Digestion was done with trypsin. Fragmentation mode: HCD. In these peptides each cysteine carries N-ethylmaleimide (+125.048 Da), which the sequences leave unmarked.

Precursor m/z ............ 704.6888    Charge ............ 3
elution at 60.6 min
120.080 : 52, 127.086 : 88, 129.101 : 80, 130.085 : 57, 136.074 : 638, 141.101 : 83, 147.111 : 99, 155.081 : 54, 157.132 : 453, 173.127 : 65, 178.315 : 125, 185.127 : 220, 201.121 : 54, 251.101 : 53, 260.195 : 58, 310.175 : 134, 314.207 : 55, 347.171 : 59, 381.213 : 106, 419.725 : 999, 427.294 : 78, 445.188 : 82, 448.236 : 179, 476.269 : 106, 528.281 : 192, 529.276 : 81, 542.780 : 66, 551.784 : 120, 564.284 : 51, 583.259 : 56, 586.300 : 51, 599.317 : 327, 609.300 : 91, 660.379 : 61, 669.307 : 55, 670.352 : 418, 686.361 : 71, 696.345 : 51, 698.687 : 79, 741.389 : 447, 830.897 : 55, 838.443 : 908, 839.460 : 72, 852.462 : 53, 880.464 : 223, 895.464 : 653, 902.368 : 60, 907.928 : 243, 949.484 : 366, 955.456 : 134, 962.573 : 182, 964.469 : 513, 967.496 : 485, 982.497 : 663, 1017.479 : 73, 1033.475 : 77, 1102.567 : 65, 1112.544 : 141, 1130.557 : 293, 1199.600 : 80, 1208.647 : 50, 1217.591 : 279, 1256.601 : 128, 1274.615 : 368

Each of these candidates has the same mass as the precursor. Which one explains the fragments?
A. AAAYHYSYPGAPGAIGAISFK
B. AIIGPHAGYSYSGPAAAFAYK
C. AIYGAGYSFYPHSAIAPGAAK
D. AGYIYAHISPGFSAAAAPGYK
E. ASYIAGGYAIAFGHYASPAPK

Choice B (AIIGPHAGYSYSGPAAAFAYK).

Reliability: very strong
Explained peaks:
120.08,immonium F
127.09,int(GP-CO)
129.10,y1-H2O
130.09,y1-NH3
136.07,immonium Y
147.11,y1
155.08,int(GP)
157.13,a2
185.13,b2
251.10,int(YS)
310.18,y2
381.21,y3
419.73,y8++
448.24,y9++
528.28,y4
529.28,int(PAAAFA)
599.32,y5
609.30,b12++
660.38,b7
670.35,y6
698.69,precursor-H2O+++
741.39,y7
830.90,y16++
838.44,y8
880.46,b9
895.46,y9
907.93,y18++
949.48,b10-H2O
955.46,y19-H2O++
964.47,y19++
967.50,b10
982.50,y10
1102.57,a11
1112.54,b11-H2O
1130.56,b11
1217.59,b12
1256.60,b13-H2O
1274.62,b13